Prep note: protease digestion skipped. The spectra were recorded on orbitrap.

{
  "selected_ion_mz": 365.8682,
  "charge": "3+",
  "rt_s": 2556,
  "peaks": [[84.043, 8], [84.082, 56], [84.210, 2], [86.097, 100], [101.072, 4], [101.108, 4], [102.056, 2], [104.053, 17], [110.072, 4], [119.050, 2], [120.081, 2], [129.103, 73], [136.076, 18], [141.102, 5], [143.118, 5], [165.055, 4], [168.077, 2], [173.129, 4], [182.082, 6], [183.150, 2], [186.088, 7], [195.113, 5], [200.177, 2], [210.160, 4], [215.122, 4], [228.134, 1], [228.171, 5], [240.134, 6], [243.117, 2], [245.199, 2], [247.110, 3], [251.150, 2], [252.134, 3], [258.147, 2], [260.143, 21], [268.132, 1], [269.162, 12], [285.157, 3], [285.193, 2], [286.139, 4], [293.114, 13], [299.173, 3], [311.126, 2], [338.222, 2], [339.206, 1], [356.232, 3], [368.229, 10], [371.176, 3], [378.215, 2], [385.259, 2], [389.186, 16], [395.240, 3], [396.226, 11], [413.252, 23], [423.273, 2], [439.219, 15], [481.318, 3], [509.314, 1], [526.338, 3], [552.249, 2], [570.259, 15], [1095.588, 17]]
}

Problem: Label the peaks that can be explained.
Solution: 182.08 = y1 | 311.13 = y2 | 439.22 = y3 | 570.26 = y4 | 228.17 = b2 | 356.23 = b3 | 413.25 = b4 | 526.34 = b5 | 293.11 = y2-H2O | 552.25 = y4-H2O | 210.16 = b2-H2O | 338.22 = b3-H2O | 339.21 = b3-NH3 | 395.24 = b4-H2O | 396.23 = b4-NH3 | 509.31 = b5-NH3 | 101.11 = a1 | 200.18 = a2 | 385.26 = a4 | 1095.59 = prec | 186.09 = int. QG | 228.13 = int. VQ | 240.13 = int. KE-H2O | 258.15 = int. KE | 260.14 = int. MK | 285.16 = int. VQG | 299.17 = int. QGL | 371.18 = int. MKE-H2O | 389.19 = int. MKE | 84.08 = K-NH3 immonium | 86.10 = L/I immonium | 101.07 = Q immonium | 102.06 = E immonium | 104.05 = M immonium | 136.08 = Y immonium

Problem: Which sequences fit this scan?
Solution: {"KVQGLMKEY": 0.99}